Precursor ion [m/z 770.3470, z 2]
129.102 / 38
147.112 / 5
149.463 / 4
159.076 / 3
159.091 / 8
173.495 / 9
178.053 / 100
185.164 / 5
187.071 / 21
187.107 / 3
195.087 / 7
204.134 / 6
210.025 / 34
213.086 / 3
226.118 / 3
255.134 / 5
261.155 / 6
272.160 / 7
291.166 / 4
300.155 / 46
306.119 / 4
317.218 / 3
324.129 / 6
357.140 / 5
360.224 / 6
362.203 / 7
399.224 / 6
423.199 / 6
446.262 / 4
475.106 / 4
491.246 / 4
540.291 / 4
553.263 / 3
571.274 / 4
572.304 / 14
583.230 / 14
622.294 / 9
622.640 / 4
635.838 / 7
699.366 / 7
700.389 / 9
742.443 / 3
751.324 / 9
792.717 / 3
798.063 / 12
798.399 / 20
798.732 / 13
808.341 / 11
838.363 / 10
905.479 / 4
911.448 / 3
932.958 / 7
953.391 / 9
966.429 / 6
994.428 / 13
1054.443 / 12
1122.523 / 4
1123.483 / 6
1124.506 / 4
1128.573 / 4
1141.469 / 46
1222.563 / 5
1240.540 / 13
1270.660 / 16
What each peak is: 147.112 y1 | 291.166 y3 | 362.203 y4 | 491.246 y5 | 622.294 y6 | 751.324 y7 | 838.363 y8 | 953.391 y9 | 1054.443 y10 | 1141.469 y11 | 1240.540 y12 | 187.071 b2 | 300.155 b3 | 399.224 b4 | 129.102 y1-H2O | 159.076 a2 | 272.160 a3
Peptide: DALVSTDSEMEAGSK, confident
Modified residues: none
Chemical formula: C61H102N16O28S
Theoretical neutral mass: 1538.6770 Da
Precursor mass error: +1.6 ppm
Cleavages seen: 12 of 14
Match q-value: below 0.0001
Protein match: Rho GTPase-activating protein 25 (Arhgap25, Q8BYW1)
Position in protein: 530-544
Protein's organism: Mus musculus
Neutral mass: 1538.679 Da
Residues whose order the peaks leave open: D1-A2, G13-S14

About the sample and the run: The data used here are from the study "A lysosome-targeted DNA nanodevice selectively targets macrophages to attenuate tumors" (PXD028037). Taxon: Mus musculus. Protein digestion was performed with trypsin. These are HCD spectra acquired on Orbitrap Fusion Lumos.